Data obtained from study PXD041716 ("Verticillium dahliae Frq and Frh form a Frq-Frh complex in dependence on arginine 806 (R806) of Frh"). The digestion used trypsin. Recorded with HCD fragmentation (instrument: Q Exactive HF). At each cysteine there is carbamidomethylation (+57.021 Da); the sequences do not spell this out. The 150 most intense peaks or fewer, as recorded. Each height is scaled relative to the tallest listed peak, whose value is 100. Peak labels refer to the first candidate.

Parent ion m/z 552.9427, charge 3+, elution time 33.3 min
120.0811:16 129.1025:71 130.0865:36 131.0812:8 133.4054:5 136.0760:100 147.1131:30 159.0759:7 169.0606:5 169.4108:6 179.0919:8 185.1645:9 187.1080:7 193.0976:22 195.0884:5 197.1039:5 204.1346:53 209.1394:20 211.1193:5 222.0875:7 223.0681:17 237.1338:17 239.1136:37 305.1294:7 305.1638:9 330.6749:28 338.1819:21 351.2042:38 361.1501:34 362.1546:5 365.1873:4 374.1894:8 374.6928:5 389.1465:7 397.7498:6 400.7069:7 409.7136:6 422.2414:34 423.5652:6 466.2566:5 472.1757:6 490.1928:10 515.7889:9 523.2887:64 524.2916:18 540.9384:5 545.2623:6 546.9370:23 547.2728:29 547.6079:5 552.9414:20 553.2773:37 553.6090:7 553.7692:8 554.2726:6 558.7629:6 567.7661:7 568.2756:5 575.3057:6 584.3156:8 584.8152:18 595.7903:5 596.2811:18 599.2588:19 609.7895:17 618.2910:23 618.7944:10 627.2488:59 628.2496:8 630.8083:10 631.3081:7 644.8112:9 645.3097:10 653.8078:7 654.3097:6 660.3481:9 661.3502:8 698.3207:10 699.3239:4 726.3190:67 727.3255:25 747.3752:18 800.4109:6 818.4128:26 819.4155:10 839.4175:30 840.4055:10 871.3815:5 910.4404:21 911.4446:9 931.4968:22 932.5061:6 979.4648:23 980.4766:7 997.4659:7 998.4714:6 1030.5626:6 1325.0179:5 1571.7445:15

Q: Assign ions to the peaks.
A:
147.1131	y1 +K
204.1346	y2 +G
351.2042	y3 +F
422.2414	y4 +A
523.2887	y5 +T
660.3481	y6 +H
330.6749	y6++
747.3752	y7 +S
374.1894	y7++
818.4128	y8 +A
409.7136	y8++
931.4968	y9 +I
466.2566	y9++
1030.5626	y10 +V
515.7889	y10++
584.3156	y11++ +H
169.0606	b2 +(-17.03)-QG
389.1465	b4 +GY
490.1928	b5 +T
627.2488	b6 +H
726.3190	b7 +V
839.4175	b8 +I
910.4404	b9 +A
997.4659	b10 +S
567.7661	b11++ +H
618.2910	b12++ +T
653.8078	b13++ +A
129.1025	y1-H2O
130.0865	y1-NH3
187.1080	y2-NH3
365.1873	y7-H2O++
800.4109	y8-H2O
400.7069	y8-H2O++
575.3057	y11-H2O++
472.1757	b5-H2O
305.1294	b6-H2O++
979.4648	b10-H2O
558.7629	b11-H2O++
609.7895	b12-NH3++
644.8112	b13-H2O++
645.3097	b13-NH3++
361.1501	a4
599.2588	a6
698.3207	a7
546.9370	p-H2O+++
547.2728	p-NH3+++
552.9414	p+++
131.0812	int AS-CO
159.0759	int AS
209.1394	int HV-CO
211.1193	int TH-CO
237.1338	int HV
239.1136	int TH
338.1819	int THV
120.0811	immonium F
136.0760	immonium Y
362.1546	a4 isotope
374.6928	y7++ isotope
524.2916	y5 isotope
547.6079	p-NH3+++ isotope
553.2773	p+++ isotope
553.6090	p+++ 2nd isotope
618.7944	b12++ isotope
628.2496	b6 isotope
654.3097	b13++ isotope
699.3239	a7 isotope
727.3255	b7 isotope
819.4155	y8 isotope
911.4446	b9 isotope
932.5061	y9 isotope
980.4766	b10-H2O isotope
998.4714	b10 isotope

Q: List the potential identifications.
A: (-17.03)-QGGYTHVIASHTAFGK
Confidence: 0.99

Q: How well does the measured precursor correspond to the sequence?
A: Theory gives m/z 552.9425; the error is then +0.4 ppm.

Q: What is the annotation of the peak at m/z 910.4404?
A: The peak at m/z 910.4404 is the ion b9, which here means the first 9 residues (QGGYTHVIA), charge 1+.

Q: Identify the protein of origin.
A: Probable electron transfer flavoprotein subunit alpha (VDGE_09044, A0A444S5G3), residues 115 to 130 (other genes whose proteins hold it: 1).

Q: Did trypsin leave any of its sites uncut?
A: Missed cleavages: none.